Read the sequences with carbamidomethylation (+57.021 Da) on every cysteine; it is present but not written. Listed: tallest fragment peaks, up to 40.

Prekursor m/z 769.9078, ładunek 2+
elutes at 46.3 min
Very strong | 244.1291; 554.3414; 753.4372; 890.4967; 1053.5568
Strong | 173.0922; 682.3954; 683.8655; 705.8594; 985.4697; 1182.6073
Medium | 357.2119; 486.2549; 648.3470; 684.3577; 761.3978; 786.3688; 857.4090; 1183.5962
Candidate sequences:
1. TAALEYHAQPRPGK [confident]
Molecular formula: C68H107N21O20
Theoretical neutral mass: 1537.8001 Da
Mass error: +0.6 ppm
Intensity explained: 91%
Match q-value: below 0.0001
Species: Pseudomonas putida
Assigned peaks: 173.09 is b_2, 244.13 is b_3, 357.21 is b_4, 486.25 is b_5, 554.34 is y_5, 648.35 is y_11++, 682.40 is y_6, 683.87 is y_12++, 753.44 is y_7, 761.40 is precursor-NH3++, 857.41 is b_8, 890.50 is y_8, 985.47 is b_9, 1053.56 is y_9, 1182.61 is y_10

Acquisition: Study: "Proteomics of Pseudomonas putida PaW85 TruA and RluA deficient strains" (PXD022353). Source species: Pseudomonas putida KT2440. Experimental condition: strain: PaW85 (KT2440 isogenic); material: whole cells; genotype: wild type; medium: M9 glucose + casamino acids; time: mid-log phase. Digested with trypsin. Instrument | LTQ Orbitrap XL.